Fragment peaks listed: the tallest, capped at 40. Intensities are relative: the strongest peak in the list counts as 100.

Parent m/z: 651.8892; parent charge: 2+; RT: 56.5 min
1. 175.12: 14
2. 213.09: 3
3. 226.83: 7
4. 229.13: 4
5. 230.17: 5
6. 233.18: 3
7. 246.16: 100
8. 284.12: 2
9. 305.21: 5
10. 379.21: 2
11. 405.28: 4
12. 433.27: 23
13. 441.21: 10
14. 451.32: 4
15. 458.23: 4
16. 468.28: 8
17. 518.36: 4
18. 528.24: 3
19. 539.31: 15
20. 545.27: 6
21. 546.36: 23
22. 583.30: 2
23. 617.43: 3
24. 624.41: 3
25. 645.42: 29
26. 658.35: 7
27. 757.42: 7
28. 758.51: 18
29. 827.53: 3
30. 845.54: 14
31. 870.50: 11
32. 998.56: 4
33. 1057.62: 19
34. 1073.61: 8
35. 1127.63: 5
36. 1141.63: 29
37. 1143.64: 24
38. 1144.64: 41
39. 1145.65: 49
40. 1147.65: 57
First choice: [TMTpro]-QLVLSPDAR, probability 99%
Molecular formula: C51[13C]7H100N14[15N]2O17; Calculated monoisotopic mass: 1301.7628 Da; Mass error: +0.8 ppm; Explained intensity: 54%; Cleavages seen: 7 of 8; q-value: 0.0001; Order not fixed by the main ion series: P6-D7
Matched peaks:
y1: 175.12
y2: 246.16
y4: 458.23
y5: 545.27
y6: 658.35
y7: 757.42
y8: 870.50
b1: 433.27
b2: 546.36
b3: 645.42
b4: 758.51
b5: 845.54
b7: 1057.62
y2-17: 229.13
y4-17: 441.21
y5-17: 528.24
b5-18: 827.53
a1: 405.28
a2: 518.36
a3: 617.43
int. PD: 213.09
int. PDA: 284.12
cleaved tag: 305.21

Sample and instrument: Proteolysis was carried out with trypsin. Instrument: Orbitrap Fusion Lumos.